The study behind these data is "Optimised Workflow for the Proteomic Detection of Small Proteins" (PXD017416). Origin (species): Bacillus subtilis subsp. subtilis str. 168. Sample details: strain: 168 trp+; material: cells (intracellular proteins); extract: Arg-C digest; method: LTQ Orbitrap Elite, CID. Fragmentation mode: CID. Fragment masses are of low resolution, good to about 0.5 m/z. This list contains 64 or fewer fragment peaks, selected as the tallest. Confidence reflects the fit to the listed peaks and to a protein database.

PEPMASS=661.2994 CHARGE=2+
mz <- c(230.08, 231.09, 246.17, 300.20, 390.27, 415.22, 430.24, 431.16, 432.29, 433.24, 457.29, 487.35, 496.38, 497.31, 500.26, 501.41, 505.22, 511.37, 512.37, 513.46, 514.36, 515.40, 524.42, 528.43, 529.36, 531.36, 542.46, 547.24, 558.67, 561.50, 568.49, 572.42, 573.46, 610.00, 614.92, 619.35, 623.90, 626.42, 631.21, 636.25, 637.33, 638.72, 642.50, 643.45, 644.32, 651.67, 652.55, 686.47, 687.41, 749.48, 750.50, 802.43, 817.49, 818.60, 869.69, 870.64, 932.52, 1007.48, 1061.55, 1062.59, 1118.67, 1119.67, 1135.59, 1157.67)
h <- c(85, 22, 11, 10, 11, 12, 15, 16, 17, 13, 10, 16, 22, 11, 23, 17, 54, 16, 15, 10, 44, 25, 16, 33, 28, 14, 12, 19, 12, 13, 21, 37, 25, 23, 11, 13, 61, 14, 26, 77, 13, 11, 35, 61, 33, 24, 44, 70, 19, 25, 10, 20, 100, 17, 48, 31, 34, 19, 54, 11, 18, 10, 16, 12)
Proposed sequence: SVKEEIMDEGQG (prob. 99%)
Modifications: none
Formula: C53H88N14O23S
Theoretical neutral mass: 1320.5867 Da
Matched intensity: 39%
Bonds covered: 8 of 11
Organism: Bacillus subtilis
Observed mass: 1320.584 Da
Peptide ends: one end was not made by the enzyme
Stretches of unproven order: S1-V2, G10-Q11
Peak assignments:
y_4+ 390.27
y_5+ 505.22
y_10++ 568.49
b_11++ 623.90
y_6+ 636.25
y_6+ iso1 637.33
precursor-H2O++ 652.55
b_6+ 686.47
b_6+ iso1 687.41
y_7+ 749.48
y_7+ iso1 750.50
b_7+ 817.49
b_7+ iso1 818.60
b_8+ 932.52
y_9+ 1007.48
b_9+ 1061.55
b_9+ iso1 1062.59
y_10+ 1135.59